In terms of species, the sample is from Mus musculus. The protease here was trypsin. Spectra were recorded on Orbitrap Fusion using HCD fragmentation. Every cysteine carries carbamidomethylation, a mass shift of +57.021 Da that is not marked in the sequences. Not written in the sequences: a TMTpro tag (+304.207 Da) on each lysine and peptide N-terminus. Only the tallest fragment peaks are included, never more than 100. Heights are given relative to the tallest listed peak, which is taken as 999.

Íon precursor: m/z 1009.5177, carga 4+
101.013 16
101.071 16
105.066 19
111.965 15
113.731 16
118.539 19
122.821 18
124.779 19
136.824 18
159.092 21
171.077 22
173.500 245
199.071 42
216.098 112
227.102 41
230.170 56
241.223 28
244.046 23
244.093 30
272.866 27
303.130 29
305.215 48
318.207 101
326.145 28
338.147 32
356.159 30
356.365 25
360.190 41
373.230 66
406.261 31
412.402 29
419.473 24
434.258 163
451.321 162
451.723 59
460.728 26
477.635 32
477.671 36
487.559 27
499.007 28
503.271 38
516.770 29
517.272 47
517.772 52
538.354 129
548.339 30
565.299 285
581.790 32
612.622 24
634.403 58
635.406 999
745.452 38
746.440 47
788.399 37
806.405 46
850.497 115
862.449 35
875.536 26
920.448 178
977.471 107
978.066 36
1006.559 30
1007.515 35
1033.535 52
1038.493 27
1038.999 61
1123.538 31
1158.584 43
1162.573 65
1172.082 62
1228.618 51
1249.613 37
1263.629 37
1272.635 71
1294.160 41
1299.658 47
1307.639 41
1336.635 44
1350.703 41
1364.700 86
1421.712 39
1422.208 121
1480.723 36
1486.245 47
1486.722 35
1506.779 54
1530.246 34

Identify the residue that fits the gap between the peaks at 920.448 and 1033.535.
That is a gap of 113.087, so it matches leucine or isoleucine (L/I) (residue mass 113.084).

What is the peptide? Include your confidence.
EMPGSNIESSPEVEERPAVLSALDQSQSQPSK
Match probability: 99%

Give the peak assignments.
101.07 is imm Q; 216.10 is internal QS; 227.10 is internal PE; 244.09 is internal DQ; 303.13 is internal SQS; 305.22 is whole tag; 318.21 is y3++; 356.16 is internal PGSN; 373.23 is y4-H2O++; 406.26 is a1; 434.26 is b1; 451.32 is y1; 538.35 is y2; 565.30 is b2; 635.41 is y3; 745.45 is y4-H2O; 746.44 is y4-NH3; 788.40 is b5-H2O; 806.41 is b5; 850.50 is y5; 920.45 is b6; 1033.54 is b7; 1038.49 is b16++; 1039.00 is b16++ M+1; 1162.57 is b8; 1172.08 is b19++; 1228.62 is b20++; 1249.61 is b9; 1263.63 is b21-NH3++; 1336.64 is b10; 1421.71 is b24++; 1422.21 is b24++ M+1